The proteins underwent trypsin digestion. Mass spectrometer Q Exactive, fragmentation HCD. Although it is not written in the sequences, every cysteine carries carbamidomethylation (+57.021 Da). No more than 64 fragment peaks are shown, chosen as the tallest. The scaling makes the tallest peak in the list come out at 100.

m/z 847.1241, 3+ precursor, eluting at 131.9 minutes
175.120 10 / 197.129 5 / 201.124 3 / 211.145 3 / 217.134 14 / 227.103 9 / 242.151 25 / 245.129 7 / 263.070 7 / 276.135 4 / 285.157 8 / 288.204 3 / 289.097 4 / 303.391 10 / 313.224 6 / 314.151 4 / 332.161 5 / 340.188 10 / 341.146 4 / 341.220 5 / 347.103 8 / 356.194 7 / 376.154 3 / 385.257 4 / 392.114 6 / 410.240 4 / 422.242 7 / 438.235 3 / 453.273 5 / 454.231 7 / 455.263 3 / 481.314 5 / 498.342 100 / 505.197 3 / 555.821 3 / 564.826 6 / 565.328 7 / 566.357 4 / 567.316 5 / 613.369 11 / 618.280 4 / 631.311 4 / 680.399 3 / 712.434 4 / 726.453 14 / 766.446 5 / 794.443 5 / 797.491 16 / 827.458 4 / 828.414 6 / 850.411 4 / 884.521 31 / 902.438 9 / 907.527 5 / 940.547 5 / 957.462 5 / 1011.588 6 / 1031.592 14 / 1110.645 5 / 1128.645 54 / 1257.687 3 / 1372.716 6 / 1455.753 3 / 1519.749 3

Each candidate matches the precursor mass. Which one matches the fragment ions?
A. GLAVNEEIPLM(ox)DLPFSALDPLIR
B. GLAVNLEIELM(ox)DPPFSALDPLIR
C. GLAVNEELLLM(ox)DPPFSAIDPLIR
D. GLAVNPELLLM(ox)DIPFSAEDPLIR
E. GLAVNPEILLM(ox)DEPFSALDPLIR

E, which is GLAVNPEILLM(ox)DEPFSALDPLIR. Matched b and y ions per candidate: 13 for A, 13 for B, 13 for C, 12 for D and 18 for E.

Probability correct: 99%
Peaks accounted for:
498.342,y4
1128.645,y10
884.521,y8
242.151,b3
797.491,y7
726.453,y6
1031.592,y9
217.134,int. PF-28
613.369,y5
340.188,int. PEI
175.120,y1
227.103,int. PE
285.157,int. AVN
263.070,int. M(ox)D
245.129,int. PF
565.328,y10^2+ isotope
454.231,int. NPEI
564.826,y10^2+
313.224,a4
1372.716,y12
392.114,int. M(ox)DE
794.443,b8
453.273,int. PEIL
332.161,int. PFS
341.220,b4
481.314,y4-17
907.527,b9
766.446,a8
314.151,int. PFS-18
566.357,int. PEILL
341.146,int. NPE
631.311,int. PFSALD
376.154,int. LM(ox)D
1455.753,y13-64
455.263,b5
1519.749,y13
505.197,int. LM(ox)DE
438.235,b5-17
288.204,y2
1257.687,y11
211.145,int. PL
555.821,y10-18^2+